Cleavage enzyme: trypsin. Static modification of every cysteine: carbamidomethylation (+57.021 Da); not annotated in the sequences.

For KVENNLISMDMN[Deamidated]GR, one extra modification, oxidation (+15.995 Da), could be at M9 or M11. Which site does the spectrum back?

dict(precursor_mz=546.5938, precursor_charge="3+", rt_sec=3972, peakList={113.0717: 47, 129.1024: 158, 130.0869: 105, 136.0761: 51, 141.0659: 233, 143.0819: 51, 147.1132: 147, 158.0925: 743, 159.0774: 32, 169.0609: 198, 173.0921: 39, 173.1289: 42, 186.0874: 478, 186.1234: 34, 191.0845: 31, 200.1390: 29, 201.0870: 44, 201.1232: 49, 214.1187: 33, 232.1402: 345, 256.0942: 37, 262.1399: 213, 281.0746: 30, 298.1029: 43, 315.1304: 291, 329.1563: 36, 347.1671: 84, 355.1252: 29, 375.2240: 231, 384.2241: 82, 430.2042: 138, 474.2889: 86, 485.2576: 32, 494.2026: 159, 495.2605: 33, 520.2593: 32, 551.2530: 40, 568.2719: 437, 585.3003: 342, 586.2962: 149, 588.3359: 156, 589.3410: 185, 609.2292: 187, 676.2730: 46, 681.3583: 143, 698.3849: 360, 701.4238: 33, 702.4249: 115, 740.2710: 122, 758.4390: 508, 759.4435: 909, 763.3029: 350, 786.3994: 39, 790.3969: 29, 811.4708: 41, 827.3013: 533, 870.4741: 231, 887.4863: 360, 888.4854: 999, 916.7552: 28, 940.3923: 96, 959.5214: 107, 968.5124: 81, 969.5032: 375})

Position of the modification: M11. Written out: KVENNLISMDM[Oxidation]N[Deamidated]GR. M11 fits y4 at 494.2026 and y5 at 609.2292; the alternative, M9, fails to.

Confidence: 99%
Matched peaks: 158.09 [y1-NH3]; 827.30 [y7]; 568.27 [b5-NH3]; 698.38 [b6]; 763.30 [y7-CH4SO]; 232.14 [y2]; 585.30 [b5]; 609.23 [y5]; 494.20 [y4]; 681.36 [b6-NH3]; 430.20 [y4-CH4SO]; 740.27 [y6]; 940.39 [y8]; 347.17 [y3]; 676.27 [y6-CH4SO]; 811.47 [b7]; 329.16 [y3-H2O]